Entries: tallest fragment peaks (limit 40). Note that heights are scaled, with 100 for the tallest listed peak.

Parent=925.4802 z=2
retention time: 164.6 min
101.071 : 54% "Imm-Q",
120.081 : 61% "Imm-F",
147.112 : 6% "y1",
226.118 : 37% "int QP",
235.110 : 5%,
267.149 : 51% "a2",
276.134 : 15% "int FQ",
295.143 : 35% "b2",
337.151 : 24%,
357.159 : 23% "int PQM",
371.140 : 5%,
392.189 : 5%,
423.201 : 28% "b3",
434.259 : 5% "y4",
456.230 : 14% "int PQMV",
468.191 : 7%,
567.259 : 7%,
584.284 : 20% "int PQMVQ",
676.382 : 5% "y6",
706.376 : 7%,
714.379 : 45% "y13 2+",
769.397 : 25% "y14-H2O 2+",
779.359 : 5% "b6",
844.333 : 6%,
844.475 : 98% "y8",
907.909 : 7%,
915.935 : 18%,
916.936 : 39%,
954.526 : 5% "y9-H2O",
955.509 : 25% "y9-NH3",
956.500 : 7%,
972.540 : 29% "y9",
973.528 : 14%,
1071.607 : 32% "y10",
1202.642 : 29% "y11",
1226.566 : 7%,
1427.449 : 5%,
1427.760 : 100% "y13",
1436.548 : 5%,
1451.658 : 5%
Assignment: FFQPQMVQPALESSLK
Confidence: 99%
Close rivals: n/a
Calculated monoisotopic mass: 1848.9444 Da
Precursor error: +0.8 ppm
Intensity explained: 81%
Protein's organism: Homo sapiens
Residues the ladder does not order: P4-Q5, P9-A10, L11-E12, S13-L15

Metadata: This sample is of Homo sapiens origin. The sample: method: Q Exactive, LC-MS/MS. Dissociation method: HCD.